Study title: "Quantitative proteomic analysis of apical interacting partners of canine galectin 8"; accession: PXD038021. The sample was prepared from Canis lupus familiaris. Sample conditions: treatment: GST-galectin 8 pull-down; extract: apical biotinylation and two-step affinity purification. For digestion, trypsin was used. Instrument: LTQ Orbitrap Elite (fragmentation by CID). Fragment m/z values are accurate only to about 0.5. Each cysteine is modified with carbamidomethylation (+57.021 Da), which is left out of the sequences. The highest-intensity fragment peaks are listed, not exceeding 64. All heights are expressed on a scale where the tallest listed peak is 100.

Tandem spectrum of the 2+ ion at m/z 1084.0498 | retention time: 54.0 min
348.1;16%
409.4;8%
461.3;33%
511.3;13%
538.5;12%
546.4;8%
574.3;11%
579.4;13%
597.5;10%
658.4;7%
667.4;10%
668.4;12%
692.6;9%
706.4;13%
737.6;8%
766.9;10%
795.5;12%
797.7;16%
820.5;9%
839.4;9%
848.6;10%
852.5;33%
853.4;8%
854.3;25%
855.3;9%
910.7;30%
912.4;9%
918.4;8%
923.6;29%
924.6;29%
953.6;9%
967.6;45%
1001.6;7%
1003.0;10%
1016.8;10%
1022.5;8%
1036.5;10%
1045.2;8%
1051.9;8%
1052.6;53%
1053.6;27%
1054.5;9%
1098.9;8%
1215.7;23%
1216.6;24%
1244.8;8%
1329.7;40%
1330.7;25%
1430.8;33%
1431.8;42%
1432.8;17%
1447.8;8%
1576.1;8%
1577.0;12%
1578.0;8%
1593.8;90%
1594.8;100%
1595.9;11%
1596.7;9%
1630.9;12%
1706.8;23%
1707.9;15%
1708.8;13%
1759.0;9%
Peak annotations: 348.1 [b3], 409.4 [y3], 461.3 [b4], 538.5 [y4], 546.4 [a5], 574.3 [b5], 658.4 [b11++], 667.4 [y5], 737.6 [b6], 795.5 [y6], 797.7 [y13++], 820.5 [b7-H2O], 852.5 [y7], 853.4 [y7 isotope], 910.7 [y15++], 923.6 [y8], 1052.6 [y9], 1053.6 [y9 isotope], 1215.7 [y10], 1244.8 [b10], 1329.7 [y11], 1330.7 [y11 isotope], 1430.8 [y12], 1593.8 [y13], 1594.8 [y13 isotope], 1706.8 [y14], 1707.9 [y14 isotope], 1759.0 [b15]
Candidate: YALLIYTNYEAGKEEYVK
Reliability: 99%
Other possibilities: none
Mods: none; Formula: C102H151N21O31; Share of listed intensity explained: 59%; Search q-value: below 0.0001